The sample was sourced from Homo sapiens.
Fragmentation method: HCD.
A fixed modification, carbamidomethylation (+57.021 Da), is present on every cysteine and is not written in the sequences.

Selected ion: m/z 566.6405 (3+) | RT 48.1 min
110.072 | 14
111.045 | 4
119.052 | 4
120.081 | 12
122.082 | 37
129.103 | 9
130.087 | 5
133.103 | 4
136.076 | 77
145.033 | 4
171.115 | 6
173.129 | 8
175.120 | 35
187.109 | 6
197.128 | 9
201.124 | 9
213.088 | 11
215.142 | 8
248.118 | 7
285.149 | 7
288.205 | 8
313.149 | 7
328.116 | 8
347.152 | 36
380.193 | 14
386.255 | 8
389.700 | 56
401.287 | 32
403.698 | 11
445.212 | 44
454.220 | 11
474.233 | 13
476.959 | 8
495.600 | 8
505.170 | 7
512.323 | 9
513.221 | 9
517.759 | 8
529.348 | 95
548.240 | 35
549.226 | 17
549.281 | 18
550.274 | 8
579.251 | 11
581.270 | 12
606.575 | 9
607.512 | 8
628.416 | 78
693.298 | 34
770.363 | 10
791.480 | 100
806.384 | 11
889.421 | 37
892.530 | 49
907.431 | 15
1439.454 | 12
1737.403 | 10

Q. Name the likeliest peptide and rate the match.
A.
- PNTHENLTYVQLLR	near certain

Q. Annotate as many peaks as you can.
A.
110.072	imm. H
136.076	imm. Y
175.120	y1
197.128	internal-LT-H2O
215.142	internal-LT
288.205	y2
313.149	b3
347.152	b6(2+)
401.287	y3
403.698	b7(2+)
445.212	b8-H2O(2+)
454.220	b8(2+)
512.323	y4-NH3
529.348	y4
579.251	b5
628.416	y5
693.298	b6
791.480	y6
806.384	b7
889.421	b8-H2O
892.530	y7
907.431	b8

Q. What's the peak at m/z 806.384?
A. m/z 806.384 is assigned as b7, that is, the first 7 residues (PNTHENL), charge 1+.

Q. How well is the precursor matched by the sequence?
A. The m/z should be 566.6372 in theory, so the error is +5.9 ppm.